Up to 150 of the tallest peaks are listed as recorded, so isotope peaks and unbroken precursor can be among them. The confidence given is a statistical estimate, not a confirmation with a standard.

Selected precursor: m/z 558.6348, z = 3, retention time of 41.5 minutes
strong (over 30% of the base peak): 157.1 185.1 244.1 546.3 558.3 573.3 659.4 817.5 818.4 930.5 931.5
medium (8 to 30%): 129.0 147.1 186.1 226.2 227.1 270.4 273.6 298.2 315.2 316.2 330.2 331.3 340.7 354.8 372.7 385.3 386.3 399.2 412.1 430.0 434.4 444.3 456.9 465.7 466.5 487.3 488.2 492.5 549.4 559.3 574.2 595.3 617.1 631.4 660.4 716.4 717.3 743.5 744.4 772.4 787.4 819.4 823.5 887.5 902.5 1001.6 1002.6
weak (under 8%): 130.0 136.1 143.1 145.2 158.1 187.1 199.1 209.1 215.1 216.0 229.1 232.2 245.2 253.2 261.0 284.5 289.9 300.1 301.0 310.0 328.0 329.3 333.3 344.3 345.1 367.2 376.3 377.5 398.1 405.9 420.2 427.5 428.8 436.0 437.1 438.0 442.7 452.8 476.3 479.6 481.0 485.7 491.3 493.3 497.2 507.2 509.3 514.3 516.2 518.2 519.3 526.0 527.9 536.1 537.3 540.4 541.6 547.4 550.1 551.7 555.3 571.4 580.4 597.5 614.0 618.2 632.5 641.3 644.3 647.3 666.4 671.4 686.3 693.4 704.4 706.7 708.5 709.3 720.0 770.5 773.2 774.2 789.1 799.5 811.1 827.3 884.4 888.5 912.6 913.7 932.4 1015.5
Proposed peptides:
1. LREM(+15.99)LLDQTATAAPK	0.99
Chemical formula: C71H124N20O24S
Calculated monoisotopic mass: 1672.8818 Da
Precursor mass error: +0.5 ppm
Matched intensity: 25%
Bonds covered: 9 of 14
Measured neutral mass: 1672.883 Da
Order not shown by the fragments: L1-E3, Q8-A10
Marked peaks:
mz,ion
659.4,y7 or b5
244.1,y2
546.3,b4
631.4,a5
330.2,y7^2+ or b5^2+
487.3,y5
444.3,b7^2+
315.2,y3
273.6,b4^2+
772.4,b6
386.3,y4
298.2,y3-NH3
902.5,y9
887.5,b7
147.1,y1
787.4,y8
226.2,y2-H2O
488.2,y5 isotope
399.2,b3
547.4,b4 isotope
888.5,b7 isotope

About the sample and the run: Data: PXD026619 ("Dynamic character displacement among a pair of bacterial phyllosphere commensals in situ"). The study's record names Rhizobium sp. Leaf68 and Sphingomonas sp. Leaf257. Enzyme: trypsin. MS2 spectra: HCD, acquired on Orbitrap Fusion. Low-resolution MS/MS; allow 0.5 m/z on fragment masses.